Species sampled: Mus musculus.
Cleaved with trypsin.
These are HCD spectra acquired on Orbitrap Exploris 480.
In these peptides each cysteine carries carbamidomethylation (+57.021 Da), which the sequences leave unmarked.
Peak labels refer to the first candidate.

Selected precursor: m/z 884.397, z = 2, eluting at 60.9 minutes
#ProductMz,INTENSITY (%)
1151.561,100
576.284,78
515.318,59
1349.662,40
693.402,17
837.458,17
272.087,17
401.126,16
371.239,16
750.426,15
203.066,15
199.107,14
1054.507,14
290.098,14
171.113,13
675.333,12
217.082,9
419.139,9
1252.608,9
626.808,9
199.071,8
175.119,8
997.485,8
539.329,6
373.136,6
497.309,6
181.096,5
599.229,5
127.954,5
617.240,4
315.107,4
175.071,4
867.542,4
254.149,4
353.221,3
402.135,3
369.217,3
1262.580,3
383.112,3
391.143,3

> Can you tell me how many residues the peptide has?
18 residues.

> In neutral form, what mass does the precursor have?
With 1.00728 as the proton mass, (m/z − 1.00728) × 2 = 1766.779 Da.

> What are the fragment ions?
175.119: y1 +R
371.239: y3 +PV
539.329: y5 +PA
693.402: y7 +PG
750.426: y8 +G
837.458: y9 +S
997.485: y10 +C
1054.507: y11 +G
1151.561: y12 +P
576.284: y12++
1252.608: y13 +T
626.808: y13++
1349.662: y14 +P
675.333: y14++
203.066: b2 +SD
290.098: b3 +S
419.139: b4 +E
617.240: b6 +PT
272.087: b3-H2O
401.126: b4-H2O
599.229: b6-H2O
175.071: a2
391.143: a4
171.113: int. PT-CO
181.096: int. PT-H2O
199.071: int. SE-H2O
199.107: int. PT
217.082: int. SE

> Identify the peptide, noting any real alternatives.
SDSEPTPGCSGPGPAPVR
Confidence: very strong, 99%
Other candidates: none close

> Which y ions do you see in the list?
y1, y3, y5, y7, y8, y9, y10, y11, y12, y13 and y14.